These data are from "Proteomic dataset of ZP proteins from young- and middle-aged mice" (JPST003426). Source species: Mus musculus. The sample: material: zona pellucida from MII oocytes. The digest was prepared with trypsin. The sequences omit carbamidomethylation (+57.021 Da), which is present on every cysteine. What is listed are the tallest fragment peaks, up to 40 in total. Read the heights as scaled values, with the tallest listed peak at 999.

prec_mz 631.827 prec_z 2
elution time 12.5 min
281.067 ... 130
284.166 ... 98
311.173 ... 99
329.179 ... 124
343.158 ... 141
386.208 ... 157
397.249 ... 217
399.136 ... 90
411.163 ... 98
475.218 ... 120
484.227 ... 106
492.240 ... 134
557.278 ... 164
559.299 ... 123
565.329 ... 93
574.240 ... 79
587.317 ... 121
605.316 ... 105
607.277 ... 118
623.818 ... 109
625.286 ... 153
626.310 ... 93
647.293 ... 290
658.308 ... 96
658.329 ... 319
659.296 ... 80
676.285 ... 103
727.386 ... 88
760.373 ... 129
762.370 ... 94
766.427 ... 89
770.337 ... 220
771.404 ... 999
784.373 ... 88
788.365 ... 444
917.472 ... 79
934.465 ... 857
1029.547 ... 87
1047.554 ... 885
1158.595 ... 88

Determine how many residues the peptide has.
It has 10 residues.

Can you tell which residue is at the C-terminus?
The residue is lysine (K).

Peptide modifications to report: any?
No modification to report.

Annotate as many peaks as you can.
311.173 -> b3-H2O, 329.179 -> b3, 386.208 -> y6++, 397.249 -> y3, 399.136 -> int(TCH), 475.218 -> b4-NH3, 492.240 -> b4, 557.278 -> y4, 587.317 -> b5-H2O, 605.316 -> b5, 658.329 -> y5, 771.404 -> y6, 934.465 -> y7, 1029.547 -> y8-H2O, 1047.554 -> y8

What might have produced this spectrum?
NTLYITCHLK
Estimated confidence: high, 99%